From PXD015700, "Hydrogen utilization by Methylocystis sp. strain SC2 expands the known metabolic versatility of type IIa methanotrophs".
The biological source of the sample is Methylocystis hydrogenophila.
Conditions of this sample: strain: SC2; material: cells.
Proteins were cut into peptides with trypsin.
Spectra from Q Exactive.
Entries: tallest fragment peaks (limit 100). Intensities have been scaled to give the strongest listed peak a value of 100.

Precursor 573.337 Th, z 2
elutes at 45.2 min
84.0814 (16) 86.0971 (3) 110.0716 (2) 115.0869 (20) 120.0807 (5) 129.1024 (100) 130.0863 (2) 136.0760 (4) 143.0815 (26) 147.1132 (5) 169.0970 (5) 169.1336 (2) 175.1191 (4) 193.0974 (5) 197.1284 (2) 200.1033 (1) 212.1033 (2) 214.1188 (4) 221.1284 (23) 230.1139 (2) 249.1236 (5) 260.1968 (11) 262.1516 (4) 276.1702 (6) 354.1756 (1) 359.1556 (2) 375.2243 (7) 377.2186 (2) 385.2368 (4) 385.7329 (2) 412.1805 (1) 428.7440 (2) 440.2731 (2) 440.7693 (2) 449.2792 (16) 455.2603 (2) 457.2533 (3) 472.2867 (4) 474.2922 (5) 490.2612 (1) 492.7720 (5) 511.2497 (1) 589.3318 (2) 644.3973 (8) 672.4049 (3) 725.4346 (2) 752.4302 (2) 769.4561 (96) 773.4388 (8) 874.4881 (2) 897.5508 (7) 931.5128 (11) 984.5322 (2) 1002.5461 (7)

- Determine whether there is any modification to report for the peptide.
  No.

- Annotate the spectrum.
  - 175.1191: y1 +R
- 472.2867: y4 +PSL
- 672.4049: y6 +VT
- 769.4561: y7 +P
- 897.5508: y8 +K
- 449.2792: y8^2+
- 249.1236: b2 +TF
- 377.2186: b3 +K
- 455.2603: y4-NH3
- 752.4302: y7-NH3
- 440.2731: y8-H2O^2+
- 440.7693: y8-NH3^2+
- 221.1284: a2
- 84.0814: imm. K-NH3
- 86.0971: imm. L/I
- 120.0807: imm. F

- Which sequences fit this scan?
  TFKPVTPSLR
Confidence in the match: 0.99
Another precursor seems to contribute: AAAGTEAVVDLK, charge 2, m/z 572.81; its peaks: b2 143.0815, y1 147.1132, b3 214.1188, y2 260.1968, y3 375.2243, y4 474.2922, y6 644.3973, y7 773.4388, y8 874.4881, y9 931.5128, y10 1002.5461